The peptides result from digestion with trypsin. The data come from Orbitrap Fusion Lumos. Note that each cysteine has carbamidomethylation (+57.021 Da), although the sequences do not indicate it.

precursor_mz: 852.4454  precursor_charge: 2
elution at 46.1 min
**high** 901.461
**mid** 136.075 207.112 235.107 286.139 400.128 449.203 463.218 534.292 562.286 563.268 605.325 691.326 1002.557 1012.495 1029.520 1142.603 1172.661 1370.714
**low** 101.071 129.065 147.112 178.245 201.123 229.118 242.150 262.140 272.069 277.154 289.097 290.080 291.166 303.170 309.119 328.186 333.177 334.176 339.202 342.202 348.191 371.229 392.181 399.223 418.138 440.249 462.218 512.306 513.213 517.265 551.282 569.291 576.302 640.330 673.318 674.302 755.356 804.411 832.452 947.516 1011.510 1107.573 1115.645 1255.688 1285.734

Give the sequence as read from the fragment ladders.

From precursor m/z 852.4454 and charge 2+, the neutral mass comes to 1702.876 Da.

y ladder from the C-terminus, baseline water + proton = 19.018:
y1 147.112: +128.094 = K
y2 262.140: +115.028 = D
y3 333.177: +71.037 = A
y4 462.218: +129.041 = E
y5 563.268: +101.050 = T
y6 691.326: +128.058 = Q
y7 804.411: +113.085 = L/I
y8 901.461: +97.050 = P
y9 1029.520: +128.059 = Q
y10 1142.603: +113.083 = L/I
y11 1255.688: +113.085 = L/I
y12 1370.714: +115.026 = D
From the end of the y ladder to the whole peptide (MH+): 333.17 = a stretch of undetermined residues

Starting from a proton (1.007), the b series reads from the N-terminus:
b2 235.107: +234.100 = perhaps A + Y, or F + S, or H + P (order unknown)
b3 334.176: +99.069 = V
b4 449.203: +115.027 = D
b5 562.286: +113.083 = L/I

What the steps support is [234.100]VDLLQPLQTEADK; they leave the rest open. Each L may be isoleucine.

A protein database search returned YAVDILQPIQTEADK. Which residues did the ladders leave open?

Gap 234.100 -> YA (234.100)
Peptide mass: 1702.878 Da (calculated).

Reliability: 0.99
Peaks accounted for: y8 901.46 | y10 1142.60 | b2 235.11 | y9-NH3 1012.50 | b4 449.20 | a2 207.11 | y9 1029.52 | y12 1370.71 | y5 563.27 | Y immonium 136.08 | a5 534.29 | b5 562.29 | y6 691.33 | int(AVD) 286.14 | y9-H2O 1011.51 | int(LQP) 339.20 | int(VDI) 328.19 | int(AVDI) 399.22 | y11 1255.69 | int(LQ) 242.15 | y6-NH3 674.30 | b3 334.18 | int(DI) 229.12 | int(DIL) 342.20 | y7 804.41 | int(PIQTEA) 640.33 | y1 147.11 | y2 262.14 | y4 462.22 | int(PIQTE) 569.29 | y6-H2O 673.32 | Q immonium 101.07 | y3 333.18 | int(PIQT) 440.25 | int(DI-CO) 201.12
Another precursor seems to contribute: ECQLGLGLNISNIGSK, charge 2, m/z 851.94; its peaks: b2 290.08 | y3 291.17 | b3 418.14 | y6 605.33 | y8 832.45 | y10 1002.56 | y11 1115.65 | y12 1172.66